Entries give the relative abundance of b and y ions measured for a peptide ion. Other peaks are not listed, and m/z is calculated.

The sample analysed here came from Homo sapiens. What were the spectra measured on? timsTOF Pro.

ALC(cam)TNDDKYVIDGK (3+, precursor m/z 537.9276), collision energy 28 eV
319.161 100.0 <y3>
432.245 58.8 <y4>
531.314 49.6 <y5>
583.788 25.2 <y10(2+)>
634.312 78.6 <y11(2+)>
694.377 29.0 <y6>
714.327 7.6 <y12(2+)>
733.335 7.6 <b13(2+)>
770.869 24.4 <y13(2+)>
822.472 35.1 <y7>
1052.526 19.1 <y9>

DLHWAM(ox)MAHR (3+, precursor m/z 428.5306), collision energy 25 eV
312.178 56.8 <y2>
366.177 92.6 <b3>
383.215 48.4 <y3>
514.255 73.7 <y4>
528.237 100.0 <y8(2+)>
552.257 31.6 <b4>
623.294 80.0 <b5>
661.291 63.1 <y5>
732.328 27.4 <y6>
918.407 53.7 <y7>

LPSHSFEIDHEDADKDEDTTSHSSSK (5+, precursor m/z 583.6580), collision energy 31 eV
273.138 29.7 <y5(2+)>
321.177 44.2 <y3>
408.209 76.4 <y4>
435.235 21.8 <b4>
475.215 27.3 <y9(2+)>
513.748 33.3 <b9(2+)>
522.267 36.4 <b5>
545.268 32.7 <y5>
582.278 60.6 <b10(2+)>
597.249 100.0 <y11(2+)>
632.300 15.1 <y6>
646.799 42.4 <b11(2+)>
661.297 36.4 <y12(2+)>
669.336 20.0 <b6>
733.348 30.3 <y7>
798.378 14.6 <b7>
811.842 30.3 <y15(2+)>
834.395 27.3 <y8>
861.392 20.0 <b15(2+)>
876.364 32.1 <y16(2+)>
911.462 17.0 <b8>
944.893 28.5 <y17(2+)>
949.422 12.7 <y9>
983.427 28.5 <b17(2+)>
1026.489 21.8 <b9>
1193.492 20.6 <y11>

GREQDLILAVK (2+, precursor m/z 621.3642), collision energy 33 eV
246.181 41.7 <y2>
317.218 36.4 <y3>
343.172 15.9 <b3>
430.302 9.1 <y4>
471.231 31.4 <b4>
543.386 18.2 <y5>
586.258 36.4 <b5>
656.471 26.9 <y6>
699.342 100.0 <b6>
771.497 17.4 <y7>
812.426 98.9 <b7>
899.556 25.0 <y8>
925.510 25.4 <b8>
996.547 37.1 <b9>
1028.599 8.3 <y9>
1095.616 28.0 <b10>

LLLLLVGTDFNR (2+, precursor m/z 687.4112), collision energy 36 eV
227.175 76.0 <b2>
340.259 72.0 <b3>
436.230 60.0 <y3>
551.257 87.0 <y4>
566.428 34.0 <b5>
652.305 60.0 <y5>
709.326 100.0 <y6>
722.517 27.0 <b7>
808.395 80.0 <y7>
921.479 16.0 <y8>
1034.563 49.0 <y9>
1147.647 13.0 <y10>

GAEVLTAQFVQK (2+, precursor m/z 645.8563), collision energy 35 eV
258.108 45.1 <b3>
275.171 71.4 <y2>
357.177 60.2 <b4>
374.240 100.0 <y3>
521.308 92.5 <y4>
571.309 26.3 <b6>
649.367 78.2 <y5>
720.404 95.5 <y6>
770.404 39.1 <b8>
821.452 76.7 <y7>
934.536 45.1 <y8>
1033.604 35.3 <y9>

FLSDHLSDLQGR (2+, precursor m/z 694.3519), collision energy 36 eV
232.140 25.9 <y2>
261.160 51.2 <b2>
348.192 6.0 <b3>
360.199 34.9 <y3>
463.219 6.6 <b4>
473.283 54.2 <y4>
588.310 30.7 <y5>
600.278 30.7 <b5>
675.342 100.0 <y6>
713.362 27.1 <b6>
788.426 38.5 <y7>
800.394 24.7 <b7>
915.421 6.0 <b8>
925.485 19.3 <y8>
1028.505 17.5 <b9>
1040.512 34.9 <y9>
1127.544 19.3 <y10>
1240.628 15.7 <y11>

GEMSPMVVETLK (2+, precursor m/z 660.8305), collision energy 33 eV
260.197 100.0 <y2>
318.112 54.7 <b3>
405.144 50.8 <b4>
490.287 50.0 <y4>
502.197 33.6 <b5>
819.464 60.9 <y7>
916.517 74.2 <y8>
1003.549 50.0 <y9>
1061.464 23.4 <b10>
1134.590 37.5 <y10>